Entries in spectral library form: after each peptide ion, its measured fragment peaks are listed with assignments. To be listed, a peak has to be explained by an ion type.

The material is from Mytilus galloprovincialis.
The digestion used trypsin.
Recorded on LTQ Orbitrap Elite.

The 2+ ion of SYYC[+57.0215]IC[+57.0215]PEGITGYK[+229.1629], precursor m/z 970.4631
1. Masse 133.043, Int. 20 (immonium C(cam))
2. Masse 136.076, Int. 100 (immonium Y)
3. Masse 199.108, Int. 6 (PE-28 internal)
4. Masse 223.108, Int. 80 (a2)
5. Masse 227.102, Int. 10 (PE internal)
6. Masse 230.170, Int. 30 (whole tag)
7. Masse 246.127, Int. 25 (C[+57.0215]I-28 internal)
8. Masse 251.103, Int. 45 (b2)
9. Masse 274.122, Int. 14 (C[+57.0215]I internal)
10. Masse 284.124, Int. 18 (PEG internal)
11. Masse 296.107, Int. 7 (YC[+57.0215]-28 internal)
12. Masse 324.102, Int. 22 (YC[+57.0215] internal)
13. Masse 376.276, Int. 30 (y1)
14. Masse 387.134, Int. 7 (C[+57.0215]PE internal)
15. Masse 396.156, Int. 5 (b3-18)
16. Masse 414.167, Int. 9 (b3)
17. Masse 444.155, Int. 7 (C[+57.0215]PEG internal)
18. Masse 539.339, Int. 13 (y2)
19. Masse 574.197, Int. 6 (b4)
20. Masse 596.362, Int. 32 (y3)
21. Masse 697.410, Int. 46 (y4)
22. Masse 810.496, Int. 5 (y5)
23. Masse 867.518, Int. 17 (y6)
24. Masse 996.552, Int. 6 (y7)
25. Masse 1093.611, Int. 39 (y8)
26. Masse 1253.632, Int. 9 (y9)
Certainty: very strong